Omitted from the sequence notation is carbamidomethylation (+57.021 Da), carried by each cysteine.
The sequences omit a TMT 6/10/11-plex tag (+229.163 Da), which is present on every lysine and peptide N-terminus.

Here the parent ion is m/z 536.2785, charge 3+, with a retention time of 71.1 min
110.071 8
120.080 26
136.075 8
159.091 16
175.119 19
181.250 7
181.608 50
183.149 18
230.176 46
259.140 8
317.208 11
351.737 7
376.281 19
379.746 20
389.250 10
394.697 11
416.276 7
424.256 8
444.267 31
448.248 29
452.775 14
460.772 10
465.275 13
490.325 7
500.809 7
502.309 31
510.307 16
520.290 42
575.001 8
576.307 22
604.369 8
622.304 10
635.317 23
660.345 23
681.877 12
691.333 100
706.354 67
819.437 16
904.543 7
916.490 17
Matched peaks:
mz,ion
175.119,y(1) +R
389.250,y(3) +LT
520.290,y(4) +M
635.317,y(5) +D
706.354,y(6) +A
819.437,y(7) +I
916.490,y(8) +P
691.333,b(4)
259.140,y(2)-NH3
Proposed peptide: SMQDPIADMLTR [near certain]
Calculated monoisotopic mass: 1605.8058 Da; Mass error: +4.9 ppm; Matched intensity: 37%; Source protein: Small ribosomal subunit protein uS8 (rpsH, P0A7W9); Neutral mass: 1605.814 Da

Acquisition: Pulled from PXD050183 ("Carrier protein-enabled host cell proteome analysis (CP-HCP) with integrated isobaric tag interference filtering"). Sample: Escherichia coli. The sample: strain: DH5-alpha; material: cell lysate digest; medium: LB broth. The protein sample was treated with trypsin for digestion. For these measurements the instrument was Orbitrap Fusion and fragmentation was done by HCD.